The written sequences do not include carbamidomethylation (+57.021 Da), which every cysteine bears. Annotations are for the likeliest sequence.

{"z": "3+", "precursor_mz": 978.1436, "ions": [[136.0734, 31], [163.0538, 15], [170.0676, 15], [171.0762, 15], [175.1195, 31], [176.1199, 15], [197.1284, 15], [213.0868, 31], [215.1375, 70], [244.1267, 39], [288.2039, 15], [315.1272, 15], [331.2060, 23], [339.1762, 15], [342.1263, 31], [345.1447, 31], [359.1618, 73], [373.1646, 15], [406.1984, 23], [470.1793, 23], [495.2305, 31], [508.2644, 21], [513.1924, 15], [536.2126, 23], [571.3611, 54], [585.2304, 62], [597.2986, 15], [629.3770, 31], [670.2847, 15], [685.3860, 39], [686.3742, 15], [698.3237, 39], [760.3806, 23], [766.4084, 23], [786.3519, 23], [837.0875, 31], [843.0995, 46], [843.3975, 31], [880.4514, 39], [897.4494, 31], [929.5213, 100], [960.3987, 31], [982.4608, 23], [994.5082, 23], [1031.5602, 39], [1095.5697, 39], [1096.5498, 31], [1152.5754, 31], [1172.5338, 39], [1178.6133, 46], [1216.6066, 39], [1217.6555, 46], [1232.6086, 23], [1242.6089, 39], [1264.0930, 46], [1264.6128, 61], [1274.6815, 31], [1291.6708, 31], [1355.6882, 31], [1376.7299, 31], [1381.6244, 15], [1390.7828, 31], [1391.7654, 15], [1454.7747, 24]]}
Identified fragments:
136.0734,imm(Y)
175.1195,y1
215.1375,a2
331.2060,y3
406.1984,b3
629.3770,y6
994.5082,y9
1095.5697,y10
1178.6133,y11-CH4SO
1242.6089,y11
1264.0930,y22++
1355.6882,y12
1454.7747,y13
Suggested sequence: ELYPDEQDLFDIVLM[Oxidation]TNNHAQVGVR
How sure: probable
Alternatives: none close
Precursor error: +0.6 ppm
Bond coverage: 9 of 24
Measured neutral mass: 2931.409 Da
Stretches of unproven order: E1-Y3, P4-I12, N17-H19, A20-V22, G23-V24

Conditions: The biological source of the sample is Sus scrofa domesticus. The study compares the proteome of fresh and frozen-thawed boar spermatozoa taken from the cauda epididymis and from the ejaculate of the same boars, which differ in how well they survive freezing. Four sperm sources (fresh and frozen-thawed, epididymal and ejaculated) were quantified by SWATH with three technical replicates each. Conditions of this sample: material: spermatozoa. Proteins were digested with trypsin. Instrument used: TripleTOF 5600.